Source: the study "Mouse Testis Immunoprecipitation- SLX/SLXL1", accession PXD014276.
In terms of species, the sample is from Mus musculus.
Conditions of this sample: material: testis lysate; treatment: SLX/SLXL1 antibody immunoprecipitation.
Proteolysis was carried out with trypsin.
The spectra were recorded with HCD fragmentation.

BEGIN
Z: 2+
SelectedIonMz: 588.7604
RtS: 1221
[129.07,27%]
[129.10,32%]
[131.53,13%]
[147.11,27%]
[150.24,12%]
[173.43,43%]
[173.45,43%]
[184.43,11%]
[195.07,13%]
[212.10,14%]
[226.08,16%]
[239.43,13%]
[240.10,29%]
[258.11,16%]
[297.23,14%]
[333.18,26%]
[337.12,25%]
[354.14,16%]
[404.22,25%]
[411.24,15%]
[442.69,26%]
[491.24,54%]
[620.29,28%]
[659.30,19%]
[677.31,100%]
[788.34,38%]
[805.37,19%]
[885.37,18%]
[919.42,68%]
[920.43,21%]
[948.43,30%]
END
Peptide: EQNQGESAGEK, probability 99%
PTMs: none | Elemental formula: C45H73N15O22 | Calculated mass: 1175.5055 Da | Precursor mass error: +0.7 ppm | Backbone bonds with an ion: 8 of 10 | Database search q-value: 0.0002 | Source protein: Tubulin polyglutamylase TTLL13 (Ttll13, A4Q9F6) | Protein positions: 539-549 | Protein's organism: Mus musculus | Precursor neutral mass: 1175.506 Da | Order not shown by the fragments: E1-Q2, G9-E10
Assigned peaks:
147.11	y1
333.18	y3
404.22	y4
491.24	y5
620.29	y6
677.31	y7
805.37	y8
919.42	y9
258.11	b2
129.10	y1-H2O
659.30	y7-H2O
788.34	y8-NH3
240.10	b2-H2O
354.14	b3-H2O
129.07	int(AG)